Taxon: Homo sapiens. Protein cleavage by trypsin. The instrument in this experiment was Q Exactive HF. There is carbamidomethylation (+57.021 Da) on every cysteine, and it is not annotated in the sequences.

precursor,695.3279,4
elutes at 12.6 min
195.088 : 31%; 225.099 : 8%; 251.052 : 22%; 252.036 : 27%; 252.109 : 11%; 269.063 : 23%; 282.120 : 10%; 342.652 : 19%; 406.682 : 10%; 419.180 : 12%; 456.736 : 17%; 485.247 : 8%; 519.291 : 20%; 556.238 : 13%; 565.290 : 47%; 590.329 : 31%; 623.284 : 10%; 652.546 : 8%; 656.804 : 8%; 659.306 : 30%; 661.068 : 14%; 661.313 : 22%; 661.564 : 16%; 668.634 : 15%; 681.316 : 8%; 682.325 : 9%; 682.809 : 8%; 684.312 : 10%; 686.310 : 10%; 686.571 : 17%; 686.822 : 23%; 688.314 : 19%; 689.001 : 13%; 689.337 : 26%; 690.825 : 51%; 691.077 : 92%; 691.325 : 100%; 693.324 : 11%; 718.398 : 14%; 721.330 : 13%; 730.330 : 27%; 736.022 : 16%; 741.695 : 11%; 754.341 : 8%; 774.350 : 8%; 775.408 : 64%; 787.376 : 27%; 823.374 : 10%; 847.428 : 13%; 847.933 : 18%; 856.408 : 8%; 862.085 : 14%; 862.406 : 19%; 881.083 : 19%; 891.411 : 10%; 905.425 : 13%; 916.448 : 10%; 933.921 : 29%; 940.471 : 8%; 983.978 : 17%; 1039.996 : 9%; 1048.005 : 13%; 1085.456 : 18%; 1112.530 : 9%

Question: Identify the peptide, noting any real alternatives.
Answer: HGSHHQQSADSSRHSGIGHGQASSAVR (very strong)

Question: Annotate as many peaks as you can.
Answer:
precursor-NH3++++ isotope: 691.325
precursor-NH3++++: 691.077
y8+: 775.408
precursor-H2O++++: 690.825
y17+++: 565.290
b2+: 195.088
y6+: 590.329
b18++: 933.921
b21+++: 730.330
y23+++: 787.376
y26++++ isotope: 661.313
y5+: 519.291
y26+++: 881.083
b6++: 342.652
y17++ isotope: 847.933
b10+: 1085.456
y9++: 456.736
y20++: 983.978
y26++++ 2nd isotope: 661.564
b19+++: 668.634
y25+++: 862.085
y26++++: 661.068
b5+: 556.238
y21++: 1048.005
y17++: 847.428
b4+: 419.180
y22+++: 741.695
int. GHG: 252.109
b3+: 282.120
b7++: 406.682
y10++: 485.247
y19++: 940.471
int. SH: 225.099